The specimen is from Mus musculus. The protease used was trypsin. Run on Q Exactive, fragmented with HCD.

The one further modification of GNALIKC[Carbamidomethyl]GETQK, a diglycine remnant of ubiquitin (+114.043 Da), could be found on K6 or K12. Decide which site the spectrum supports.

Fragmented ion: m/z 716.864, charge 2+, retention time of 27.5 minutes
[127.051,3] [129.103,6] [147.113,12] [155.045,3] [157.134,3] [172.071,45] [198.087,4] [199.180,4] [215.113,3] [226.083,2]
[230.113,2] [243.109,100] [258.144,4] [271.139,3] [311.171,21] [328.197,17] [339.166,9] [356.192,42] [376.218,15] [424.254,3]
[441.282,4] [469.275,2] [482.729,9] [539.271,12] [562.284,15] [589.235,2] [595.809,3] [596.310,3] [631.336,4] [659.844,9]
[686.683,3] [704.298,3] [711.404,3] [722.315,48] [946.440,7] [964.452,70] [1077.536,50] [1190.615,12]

Site: K6. Peptide: GNALIK[GG]C[Carbamidomethyl]GETQK. There is a fit between y3 at 376.218, y5 at 562.284 and y6 at 722.315 and K6, and none between y3 at 376.218, y5 at 562.284 and y6 at 722.315 and K12.

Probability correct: 0.99
Explained peaks: b3 at 243.109; y7 at 964.452; y8 at 1077.536; y6 at 722.315; b2 at 172.071; b4 at 356.192; a4 at 328.197; y3 at 376.218; y5 at 562.284; y9 at 1190.615; y1 at 147.113; y8^2+ at 539.271; b4-NH3 at 339.166; y7^2+ at 482.729; y7-H2O at 946.440; y1-H2O at 129.103; y10^2+ at 631.336; y2-NH3 at 258.144; a5 at 441.282; a3 at 215.113; y9^2+ iso1 at 596.310; b2-NH3 at 155.045; y6-H2O at 704.298; b6 at 711.404; y9^2+ at 595.809; K[GG]C[Carbamidomethyl]GE internal at 589.235; b5 at 469.275; b3-NH3 at 226.083; TQ internal at 230.113